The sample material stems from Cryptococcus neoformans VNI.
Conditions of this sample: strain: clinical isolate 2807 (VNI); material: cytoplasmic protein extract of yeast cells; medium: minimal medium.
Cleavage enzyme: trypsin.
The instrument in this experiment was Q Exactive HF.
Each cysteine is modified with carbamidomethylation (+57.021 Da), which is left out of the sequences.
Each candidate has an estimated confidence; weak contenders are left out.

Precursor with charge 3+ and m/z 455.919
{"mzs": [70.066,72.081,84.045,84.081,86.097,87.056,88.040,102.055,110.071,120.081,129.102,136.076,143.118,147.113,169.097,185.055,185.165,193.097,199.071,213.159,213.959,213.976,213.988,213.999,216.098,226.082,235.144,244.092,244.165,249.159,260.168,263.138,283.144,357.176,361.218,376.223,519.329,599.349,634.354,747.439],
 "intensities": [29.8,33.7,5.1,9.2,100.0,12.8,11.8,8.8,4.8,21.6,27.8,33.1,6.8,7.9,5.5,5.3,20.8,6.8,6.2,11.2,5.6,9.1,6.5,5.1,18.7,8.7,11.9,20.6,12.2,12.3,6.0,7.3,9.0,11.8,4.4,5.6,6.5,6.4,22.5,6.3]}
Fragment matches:
147.113,y1 +K
244.165,y2 +P
519.329,y4 +FK
260.168,y4(2+)
634.354,y5 +D
747.439,y6 +L
244.092,b2 +NE
357.176,b3 +L
129.102,y1-H2O
226.082,b2-H2O
87.056,a1
216.098,a2
185.165,LV-CO internal
213.159,LV internal
235.144,VY-CO internal
263.138,VY internal
376.223,LVY internal
70.066,immonium P
72.081,immonium V
84.045,immonium E-H2O
84.081,immonium K-NH3
86.097,immonium L/I
88.040,immonium D
102.055,immonium E
120.081,immonium F
136.076,immonium Y
Sequences that fit:
1. NELVYLDFKPK (firm, 99%)
Formula: C65H100N14O18
Monoisotopic mass: 1364.7340 Da
Backbone bonds with an ion: 7 of 10
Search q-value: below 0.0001
Source protein: CND01770-like protein (CNAG_01047, J9VTQ3)
Protein positions: 98-108
Neutral mass: 1364.735 Da
Order not fixed by the main ion series: N1-E2, V4-Y5, F8-K9